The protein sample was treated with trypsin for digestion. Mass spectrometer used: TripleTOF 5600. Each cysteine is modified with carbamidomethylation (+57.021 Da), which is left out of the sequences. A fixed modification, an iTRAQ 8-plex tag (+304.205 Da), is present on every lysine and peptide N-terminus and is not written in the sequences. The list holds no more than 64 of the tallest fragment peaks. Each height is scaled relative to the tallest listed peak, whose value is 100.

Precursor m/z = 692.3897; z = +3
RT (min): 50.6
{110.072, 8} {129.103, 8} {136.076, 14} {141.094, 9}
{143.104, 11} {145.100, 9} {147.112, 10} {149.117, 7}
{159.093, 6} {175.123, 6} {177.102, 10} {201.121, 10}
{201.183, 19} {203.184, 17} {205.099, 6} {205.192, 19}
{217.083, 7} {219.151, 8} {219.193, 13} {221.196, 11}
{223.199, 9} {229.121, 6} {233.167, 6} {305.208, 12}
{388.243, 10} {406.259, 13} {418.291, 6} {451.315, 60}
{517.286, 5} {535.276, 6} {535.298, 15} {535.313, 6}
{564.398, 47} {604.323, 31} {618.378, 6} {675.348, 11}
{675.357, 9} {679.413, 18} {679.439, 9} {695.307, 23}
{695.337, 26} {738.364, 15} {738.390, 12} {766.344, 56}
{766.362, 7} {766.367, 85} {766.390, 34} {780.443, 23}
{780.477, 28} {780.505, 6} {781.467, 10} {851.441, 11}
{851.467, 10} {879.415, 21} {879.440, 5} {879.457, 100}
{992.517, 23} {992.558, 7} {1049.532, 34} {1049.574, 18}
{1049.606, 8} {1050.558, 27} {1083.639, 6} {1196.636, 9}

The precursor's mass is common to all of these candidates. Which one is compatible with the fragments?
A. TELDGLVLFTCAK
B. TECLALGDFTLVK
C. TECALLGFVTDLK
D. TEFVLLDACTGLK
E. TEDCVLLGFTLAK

C. Matched b and y ions: 3 for A, 8 for B, 13 for C, 4 for D and 3 for E.

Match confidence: near certain
Fragment annotation:
406.259,b1
451.315,y1
517.286,b2-H2O
535.298,b2
564.398,y2
679.439,y3
695.337,b3
766.367,b4
780.477,y4
851.467,a5
879.457,b5
992.558,b6
1049.574,b7
1083.639,y7
1196.636,b8